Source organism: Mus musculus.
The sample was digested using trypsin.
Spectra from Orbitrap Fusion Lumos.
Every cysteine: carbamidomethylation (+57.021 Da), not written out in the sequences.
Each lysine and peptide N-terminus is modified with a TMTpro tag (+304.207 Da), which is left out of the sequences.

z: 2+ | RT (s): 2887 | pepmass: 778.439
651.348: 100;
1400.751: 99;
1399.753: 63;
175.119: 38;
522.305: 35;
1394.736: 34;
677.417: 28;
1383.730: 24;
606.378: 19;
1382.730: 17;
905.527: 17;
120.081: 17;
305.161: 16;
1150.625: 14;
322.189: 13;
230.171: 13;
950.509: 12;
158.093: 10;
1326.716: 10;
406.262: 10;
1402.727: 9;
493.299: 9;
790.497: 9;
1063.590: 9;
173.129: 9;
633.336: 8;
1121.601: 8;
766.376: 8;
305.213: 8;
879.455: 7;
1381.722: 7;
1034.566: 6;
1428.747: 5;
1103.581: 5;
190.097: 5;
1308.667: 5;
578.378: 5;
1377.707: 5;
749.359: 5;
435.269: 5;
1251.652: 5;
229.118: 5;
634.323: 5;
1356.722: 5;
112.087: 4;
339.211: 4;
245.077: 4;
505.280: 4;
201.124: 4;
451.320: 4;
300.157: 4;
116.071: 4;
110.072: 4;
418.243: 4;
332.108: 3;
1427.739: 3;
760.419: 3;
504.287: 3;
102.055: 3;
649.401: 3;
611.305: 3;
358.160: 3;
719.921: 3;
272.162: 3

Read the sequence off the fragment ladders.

The 2+ precursor at m/z 778.439 corresponds to a neutral mass of 1554.863 Da.

y ladder, read from the C-terminal end, beginning with water plus a proton (19.018):
y1 175.119: +156.101 = R
y2 322.189: +147.070 = F
y3 435.269: +113.080 = L/I
y4 522.305: +87.036 = S
y5 651.348: +129.043 = E
y6 766.376: +115.028 = D
y7 879.455: +113.079 = L/I
y8 950.509: +71.054 = A
y9 1063.590: +113.081 = L/I
y10 1150.625: +87.035 = S
From the last y ion to the intact peptide (MH+): 405.25 = T with the terminal +304.21

Here is the b series, read from the N-terminus and starting from a proton (1.007):
b1 406.262: +405.255 = T with the terminal +304.21
b2 493.299: +87.037 = S
b3 606.378: +113.079 = L/I
b4 677.417: +71.039 = A
b5 790.497: +113.080 = L/I
b6 905.527: +115.030 = D
b7 1034.566: +129.039 = E
b8 1121.601: +87.035 = S
From the final b ion to the whole peptide (MH+ minus water): 416.26 = an open gap

Match = TSLALDESLFR, mass (calc.) = 1554.858 Da. The steps do not tell L from I, so the letters chosen there are not shown by the ladders.

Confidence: firm
Fragment assignments: 175.119 (y1); 322.189 (y2); 435.269 (y3); 522.305 (y4); 651.348 (y5); 766.376 (y6); 879.455 (y7); 950.509 (y8); 1063.590 (y9); 1150.625 (y10); 406.262 (b1); 493.299 (b2); 606.378 (b3); 677.417 (b4); 790.497 (b5); 905.527 (b6); 1034.566 (b7); 1121.601 (b8); 158.093 (y1-NH3); 305.161 (y2-NH3); 418.243 (y3-NH3); 504.287 (y4-H2O); 505.280 (y4-NH3); 633.336 (y5-H2O); 634.323 (y5-NH3); 749.359 (y6-NH3); 1103.581 (b8-H2O); 578.378 (a3); 173.129 (internal SL-CO); 201.124 (internal SL); 229.118 (internal LD); 245.077 (internal DE); 272.162 (internal SLA); 300.157 (internal ALD); 332.108 (internal DES); 358.160 (internal LDE); 102.055 (imm E); 112.087 (imm R-NH3); 120.081 (imm F); 305.213 (whole tag)